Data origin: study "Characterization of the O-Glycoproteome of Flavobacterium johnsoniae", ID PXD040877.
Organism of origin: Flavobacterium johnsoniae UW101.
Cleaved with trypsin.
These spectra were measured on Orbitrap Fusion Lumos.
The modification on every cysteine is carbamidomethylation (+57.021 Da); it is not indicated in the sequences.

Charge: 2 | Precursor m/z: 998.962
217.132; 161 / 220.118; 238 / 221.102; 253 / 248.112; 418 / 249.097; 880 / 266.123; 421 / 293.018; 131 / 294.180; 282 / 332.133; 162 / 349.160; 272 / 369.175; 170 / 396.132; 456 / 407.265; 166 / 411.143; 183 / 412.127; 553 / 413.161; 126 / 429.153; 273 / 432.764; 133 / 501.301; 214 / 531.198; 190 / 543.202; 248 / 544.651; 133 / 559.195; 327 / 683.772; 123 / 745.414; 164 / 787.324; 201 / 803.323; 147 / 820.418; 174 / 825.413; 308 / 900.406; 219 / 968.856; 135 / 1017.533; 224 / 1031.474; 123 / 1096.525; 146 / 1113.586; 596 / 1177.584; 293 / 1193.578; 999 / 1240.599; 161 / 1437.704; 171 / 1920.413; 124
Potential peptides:
#1 QHM(ox)FPFPPSSPSM(diox)ALFK | 0.85
Mods: oxidation on M3 and dioxidation on M13
Molecular formula: C92H133N21O25S2
Calculated monoisotopic mass: 1995.9223 Da
Intensity explained: 49%
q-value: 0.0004
Measured neutral mass: 1995.909 Da
Stretches of unproven order: Q1-H2, P5-F6, P8-S10, P11-A14, F16-K17
Identified fragments: 248.112 b2-H2O; 249.097 b2-NH3; 266.123 b2; 294.180 y2; 349.160 b3-CH4SO; 369.175 PPSS internal; 396.132 b3-NH3; 407.265 y3; 413.161 b3; 543.202 b4-NH3; 787.324 b6-NH3; 825.413 y7; 1096.525 y10; 1193.578 y11; 1437.704 y13